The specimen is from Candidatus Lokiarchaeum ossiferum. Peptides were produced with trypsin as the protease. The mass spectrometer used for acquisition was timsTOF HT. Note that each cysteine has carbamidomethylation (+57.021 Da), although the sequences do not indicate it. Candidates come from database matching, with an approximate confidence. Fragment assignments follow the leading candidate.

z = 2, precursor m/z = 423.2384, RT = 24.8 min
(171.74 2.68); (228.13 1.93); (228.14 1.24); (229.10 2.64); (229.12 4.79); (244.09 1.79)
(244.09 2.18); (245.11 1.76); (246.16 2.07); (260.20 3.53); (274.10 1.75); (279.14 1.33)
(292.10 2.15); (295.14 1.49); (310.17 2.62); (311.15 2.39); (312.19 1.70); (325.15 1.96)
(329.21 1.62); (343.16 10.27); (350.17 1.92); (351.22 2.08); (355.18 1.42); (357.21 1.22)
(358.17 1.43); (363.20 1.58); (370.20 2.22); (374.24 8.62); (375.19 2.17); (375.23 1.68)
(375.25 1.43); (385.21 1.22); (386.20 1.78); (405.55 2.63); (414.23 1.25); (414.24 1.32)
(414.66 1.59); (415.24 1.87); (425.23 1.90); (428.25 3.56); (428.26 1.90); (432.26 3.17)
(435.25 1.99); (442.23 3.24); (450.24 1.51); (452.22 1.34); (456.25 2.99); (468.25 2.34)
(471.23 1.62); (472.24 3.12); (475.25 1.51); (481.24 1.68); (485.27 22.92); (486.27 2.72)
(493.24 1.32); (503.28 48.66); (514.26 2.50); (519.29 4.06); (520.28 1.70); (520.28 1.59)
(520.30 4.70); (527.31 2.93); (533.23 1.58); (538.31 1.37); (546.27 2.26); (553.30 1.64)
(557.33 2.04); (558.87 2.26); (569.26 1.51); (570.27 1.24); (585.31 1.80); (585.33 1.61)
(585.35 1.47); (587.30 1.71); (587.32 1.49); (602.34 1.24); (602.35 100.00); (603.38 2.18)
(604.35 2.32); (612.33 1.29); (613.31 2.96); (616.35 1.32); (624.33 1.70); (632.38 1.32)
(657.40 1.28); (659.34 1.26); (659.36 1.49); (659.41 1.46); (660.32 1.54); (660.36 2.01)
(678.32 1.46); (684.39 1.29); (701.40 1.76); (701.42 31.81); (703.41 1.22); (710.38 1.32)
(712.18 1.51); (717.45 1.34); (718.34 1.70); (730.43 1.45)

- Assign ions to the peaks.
  228.14 is internal NL; 229.12 is internal VE; 244.09 is internal EN; 260.20 is y2; 325.15 is internal VEN-H2O; 343.16 is internal VEN; 351.22 is y6^2; 357.21 is y3-NH3; 374.24 is y3; 414.24 is prec-H2O^2; 442.23 is internal VVEN; 456.25 is internal VENL; 472.24 is b5; 485.27 is y4-H2O; 503.28 is y4; 569.26 is b6-NH3; 585.33 is y5-NH3; 602.35 is y5; 684.39 is y6-NH3; 701.42 is y6

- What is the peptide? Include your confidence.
  1) GSVVENLK: 95%